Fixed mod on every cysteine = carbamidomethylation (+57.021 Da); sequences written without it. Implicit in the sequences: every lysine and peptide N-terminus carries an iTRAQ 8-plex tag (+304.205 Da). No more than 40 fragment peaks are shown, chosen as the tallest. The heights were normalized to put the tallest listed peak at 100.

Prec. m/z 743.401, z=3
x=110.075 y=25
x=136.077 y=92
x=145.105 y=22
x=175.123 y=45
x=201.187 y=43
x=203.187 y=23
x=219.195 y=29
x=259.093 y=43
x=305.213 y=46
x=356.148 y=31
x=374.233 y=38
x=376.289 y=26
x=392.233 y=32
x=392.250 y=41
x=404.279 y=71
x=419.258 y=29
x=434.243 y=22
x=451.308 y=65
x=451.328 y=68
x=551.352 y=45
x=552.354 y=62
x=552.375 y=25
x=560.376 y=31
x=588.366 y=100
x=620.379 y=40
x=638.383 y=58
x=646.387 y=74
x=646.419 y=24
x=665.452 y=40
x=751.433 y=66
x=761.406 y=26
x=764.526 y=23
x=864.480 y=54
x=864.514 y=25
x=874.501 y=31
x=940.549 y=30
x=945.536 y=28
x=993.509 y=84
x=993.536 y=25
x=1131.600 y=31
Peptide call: SPVYAQFGEALN[Deamidated]GLSTIR - fairly confident, 90%
Matched intensity: 33% | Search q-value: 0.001 | Protein match: ABC-type xenobiotic transporter (Ahy_A10g051313, A0A445BCC1) | Location: 1094-1111 | Organism: Arachis hypogaea
Marked peaks:
- 588.366: b3
- 136.077: immonium Y
- 646.387: y6
- 751.433: b4
- 305.213: whole tag
- 392.250: b1
- 874.501: y8
- 1131.600: y11
- 560.376: a3
- 945.536: y9
- 761.406: y7

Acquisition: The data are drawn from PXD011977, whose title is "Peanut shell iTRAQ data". Source organism: Arachis hypogaea. Conditions of this sample: run type: fraction series; material: shell; extract: high-pH reversed-phase peptide fraction; itraq channels: mixed treatment conditions. Peptides were produced with trypsin as the protease. The spectra were recorded on TripleTOF 5600.